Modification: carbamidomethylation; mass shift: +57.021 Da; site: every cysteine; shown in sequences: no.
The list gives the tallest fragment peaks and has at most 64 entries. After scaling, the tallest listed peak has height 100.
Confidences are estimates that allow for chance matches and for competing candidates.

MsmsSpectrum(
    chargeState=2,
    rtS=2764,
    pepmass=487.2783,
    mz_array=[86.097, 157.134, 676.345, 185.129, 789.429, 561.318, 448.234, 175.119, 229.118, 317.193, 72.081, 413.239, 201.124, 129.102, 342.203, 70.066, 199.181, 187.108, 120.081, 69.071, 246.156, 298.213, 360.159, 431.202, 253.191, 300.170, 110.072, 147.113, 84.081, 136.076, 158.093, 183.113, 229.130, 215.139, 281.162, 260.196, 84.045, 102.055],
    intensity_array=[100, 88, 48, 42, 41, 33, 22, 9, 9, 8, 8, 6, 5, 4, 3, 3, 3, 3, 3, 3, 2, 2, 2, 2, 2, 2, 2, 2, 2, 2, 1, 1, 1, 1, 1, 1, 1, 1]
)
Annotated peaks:
175.119 y1
246.156 y2
317.193 y3
448.234 y4
561.318 y5
281.162 y5 2+
676.345 y6
789.429 y7
185.129 b2
298.213 b3
413.239 b4
158.093 y1-NH3
229.130 y2-NH3
300.170 y3-NH3
157.134 a2
201.124 ID-CO internal
229.118 ID internal
342.203 IID internal
360.159 DIM internal
86.097 immonium L/I
Putative peptide: AIIDIMAAR
P(correct): 99%
Could also be: n/a
Modified residues: none
Mass error: -0.6 ppm
Share of listed intensity explained: 91%
Cleavages seen: 7 of 8
Protein: Phosphoglycerate kinase, plasmid (cbbKP, P50320)
Protein positions: 264-272
Protein's organism: Cupriavidus necator
Precursor neutral mass: 972.542 Da
Order not shown by the fragments: A1-I2

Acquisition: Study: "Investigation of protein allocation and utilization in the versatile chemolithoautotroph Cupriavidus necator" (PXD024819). Derived from Cupriavidus necator H16. Experimental condition: strain: H16 (DSM 428); genome: GCA_000009285.2; material: whole cells; setting: chemostat steady state; medium: minimal medium, ammonium limitation (fructose carbon source); dilution rate: 0.20 per hour. Proteins were proteolysed with trypsin. Precursors were fragmented using HCD; instrument: Q Exactive HF.